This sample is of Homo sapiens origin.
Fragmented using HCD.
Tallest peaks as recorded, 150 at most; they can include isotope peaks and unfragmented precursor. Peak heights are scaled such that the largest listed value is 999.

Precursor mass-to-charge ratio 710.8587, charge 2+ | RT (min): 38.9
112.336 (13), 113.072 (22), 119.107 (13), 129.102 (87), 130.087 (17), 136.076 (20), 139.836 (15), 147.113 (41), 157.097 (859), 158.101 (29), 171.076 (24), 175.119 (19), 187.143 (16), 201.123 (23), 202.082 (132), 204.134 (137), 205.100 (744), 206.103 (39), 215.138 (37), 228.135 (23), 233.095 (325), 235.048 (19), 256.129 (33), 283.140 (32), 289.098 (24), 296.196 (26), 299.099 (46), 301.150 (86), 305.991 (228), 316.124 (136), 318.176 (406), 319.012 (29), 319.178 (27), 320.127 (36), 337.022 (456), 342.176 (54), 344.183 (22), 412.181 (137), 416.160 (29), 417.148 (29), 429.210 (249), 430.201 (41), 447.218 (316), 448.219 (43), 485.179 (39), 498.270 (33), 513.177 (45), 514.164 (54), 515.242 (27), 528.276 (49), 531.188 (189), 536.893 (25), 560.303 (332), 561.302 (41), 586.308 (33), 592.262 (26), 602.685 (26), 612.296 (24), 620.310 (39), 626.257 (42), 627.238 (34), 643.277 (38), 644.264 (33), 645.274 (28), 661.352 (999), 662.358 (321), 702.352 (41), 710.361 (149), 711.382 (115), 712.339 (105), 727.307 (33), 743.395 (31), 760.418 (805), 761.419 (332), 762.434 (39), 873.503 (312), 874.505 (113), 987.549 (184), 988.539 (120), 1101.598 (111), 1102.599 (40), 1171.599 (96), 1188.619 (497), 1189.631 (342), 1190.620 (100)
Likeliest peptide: TMSNNLVTLENGK
Posterior probability: 0.99
Formula: C58H101N17O22S; Error: +0.0 ppm; Bonds covered: 11 of 12; Organism: Homo sapiens; Residues the ladder does not order: T1-M2
Explained peaks: 129.102 is y1-H2O, 130.087 is y1-NH3, 147.113 is y1, 187.143 is int TL-CO, 201.123 is int VT, 202.082 is int SN, 204.134 is y2, 205.100 is a2, 206.103 is a2 13C, 215.138 is int TL, 228.135 is int NL, 233.095 is b2, 301.150 is y3-NH3, 316.124 is int SNN, 318.176 is y3, 319.178 is y3 13C, 320.127 is b3, 342.176 is int NNL, 344.183 is int TLE, 416.160 is b4-H2O, 417.148 is b4-NH3, 429.210 is y4-H2O, 447.218 is y4, 448.219 is y4 13C, 531.188 is b5-NH3, 560.303 is y5, 561.302 is y5 13C, 644.264 is b6-NH3, 661.352 is y6, 662.358 is y6 13C, 743.395 is y7-NH3, 760.418 is y7, 761.419 is y7 13C, 873.503 is y8, 874.505 is y8 13C, 987.549 is y9, 1101.598 is y10, 1102.599 is y10 13C, 1171.599 is y11-NH3, 1188.619 is y11, 1189.631 is y11 13C